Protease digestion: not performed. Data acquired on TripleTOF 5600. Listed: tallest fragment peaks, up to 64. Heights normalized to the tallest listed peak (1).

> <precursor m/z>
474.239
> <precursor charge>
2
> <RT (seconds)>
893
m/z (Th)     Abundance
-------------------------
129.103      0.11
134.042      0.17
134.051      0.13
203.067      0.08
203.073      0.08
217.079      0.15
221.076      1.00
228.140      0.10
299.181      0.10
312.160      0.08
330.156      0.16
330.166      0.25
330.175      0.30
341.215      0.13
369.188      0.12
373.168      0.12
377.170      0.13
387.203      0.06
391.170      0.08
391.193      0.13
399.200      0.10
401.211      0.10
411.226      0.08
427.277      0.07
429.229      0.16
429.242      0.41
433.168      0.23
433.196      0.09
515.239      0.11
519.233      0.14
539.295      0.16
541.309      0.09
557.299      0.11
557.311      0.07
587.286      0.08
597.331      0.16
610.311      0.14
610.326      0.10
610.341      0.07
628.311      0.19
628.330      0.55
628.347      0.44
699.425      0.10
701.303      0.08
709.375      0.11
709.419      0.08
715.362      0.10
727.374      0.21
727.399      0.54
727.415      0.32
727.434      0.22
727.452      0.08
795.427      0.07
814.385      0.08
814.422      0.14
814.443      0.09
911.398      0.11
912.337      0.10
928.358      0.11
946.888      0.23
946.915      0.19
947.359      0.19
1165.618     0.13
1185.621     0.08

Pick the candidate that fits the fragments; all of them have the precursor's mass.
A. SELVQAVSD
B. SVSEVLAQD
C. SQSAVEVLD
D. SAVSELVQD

Selected: A, SELVQAVSD. The b and y ion matches total 11 for A, 2 for B, 2 for C and 3 for D.

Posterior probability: 0.99
Peaks accounted for: 221.076 y2 | 628.330 b6 | 727.399 b7 | 330.166 b3 | 134.042 y1 | 539.295 b5-H2O | 429.229 b4 | 217.079 b2 | 814.422 b8 | 519.233 y5 | 341.215 int LVQ | 391.193 y4 | 373.168 y4-H2O | 709.375 b7-H2O | 557.299 b5 | 610.326 b6-H2O | 411.226 b4-H2O | 312.160 b3-H2O | 203.067 y2-H2O